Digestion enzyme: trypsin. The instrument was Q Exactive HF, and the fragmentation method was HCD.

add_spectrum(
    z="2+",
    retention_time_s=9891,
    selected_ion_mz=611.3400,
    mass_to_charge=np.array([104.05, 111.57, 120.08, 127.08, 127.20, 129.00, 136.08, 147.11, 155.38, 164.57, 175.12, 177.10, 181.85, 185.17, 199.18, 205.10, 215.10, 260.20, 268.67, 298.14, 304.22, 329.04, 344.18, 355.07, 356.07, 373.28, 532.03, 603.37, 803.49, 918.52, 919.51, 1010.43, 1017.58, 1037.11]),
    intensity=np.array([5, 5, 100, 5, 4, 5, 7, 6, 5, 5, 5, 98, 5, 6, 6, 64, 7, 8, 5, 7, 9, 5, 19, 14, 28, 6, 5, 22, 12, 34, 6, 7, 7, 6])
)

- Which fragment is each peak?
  {"y1+": 147.11, "y2+": 260.20, "y3+": 373.28, "y5+": 603.37, "y7+": 803.49, "y8+": 918.52, "y9+": 1017.58, "b2+": 205.10, "a2+": 177.10, "internal VD": 215.10, "internal ITE": 344.18, "imm F": 120.08}

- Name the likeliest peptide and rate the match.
  GFVDSITELLK - 99%

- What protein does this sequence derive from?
  Exocyst complex component 6B (EXOC6B, Q9Y2D4), residues 74 to 84.